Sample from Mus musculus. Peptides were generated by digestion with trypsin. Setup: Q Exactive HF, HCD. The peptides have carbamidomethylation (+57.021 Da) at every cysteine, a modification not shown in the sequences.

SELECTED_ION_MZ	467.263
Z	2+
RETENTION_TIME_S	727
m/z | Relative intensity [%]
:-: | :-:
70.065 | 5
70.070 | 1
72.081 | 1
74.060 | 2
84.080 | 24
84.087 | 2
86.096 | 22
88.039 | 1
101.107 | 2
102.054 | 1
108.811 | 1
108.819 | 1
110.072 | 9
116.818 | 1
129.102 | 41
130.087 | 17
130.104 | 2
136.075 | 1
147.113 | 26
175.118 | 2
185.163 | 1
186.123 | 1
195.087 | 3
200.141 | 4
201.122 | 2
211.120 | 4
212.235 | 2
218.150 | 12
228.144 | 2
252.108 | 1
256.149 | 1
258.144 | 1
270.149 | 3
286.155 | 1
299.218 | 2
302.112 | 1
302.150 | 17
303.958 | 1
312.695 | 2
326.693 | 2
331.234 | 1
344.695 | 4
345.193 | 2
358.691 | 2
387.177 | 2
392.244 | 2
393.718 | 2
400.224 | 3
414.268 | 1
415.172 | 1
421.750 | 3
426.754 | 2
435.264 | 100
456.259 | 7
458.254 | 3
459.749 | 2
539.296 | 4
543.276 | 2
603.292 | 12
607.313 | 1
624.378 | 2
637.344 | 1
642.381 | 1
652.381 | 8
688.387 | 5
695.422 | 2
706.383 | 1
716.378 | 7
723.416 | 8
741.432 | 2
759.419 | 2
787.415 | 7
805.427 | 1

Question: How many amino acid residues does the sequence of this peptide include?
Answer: It contains 8 residues.

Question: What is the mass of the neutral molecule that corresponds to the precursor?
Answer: A neutral mass of 932.511 Da follows from (m/z − 1.00728) × 2.

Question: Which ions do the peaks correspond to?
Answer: y1 (147.113) | y2 (218.150) | y3 (331.234) | y5 (607.313) | y6 (706.383) | b2 (228.144) | b4 (456.259) | b5 (603.292) | b5++ (302.150) | b6 (716.378) | b6++ (358.691) | b7 (787.415) | y1-H2O (129.102) | y1-NH3 (130.087) | y2-H2O (200.141) | y2-NH3 (201.122) | y6-CH4SO (642.381) | b2-NH3 (211.120) | b5-CH4SO (539.296) | b6-CH4SO (652.381) | b7-CH4SO (723.416) | a3 (299.218) | a7 (759.419) | parent-CH4SO++ (435.264) | parent-H2O++ (458.254) | imm(V) (72.081) | imm(K-NH3) (84.080) | imm(L/I) (86.096) | imm(K) (101.107) | imm(E) (102.054) | y1-H2O 13C (130.104)

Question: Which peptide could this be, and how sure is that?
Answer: ARVEM(+15.99)LAK (prob. 0.99)

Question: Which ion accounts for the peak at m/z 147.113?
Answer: The identity of the m/z 147.113 peak is y1: the last residue (K), charge 1+.

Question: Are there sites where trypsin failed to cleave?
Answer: Missed cleavage count: 1; located after R2.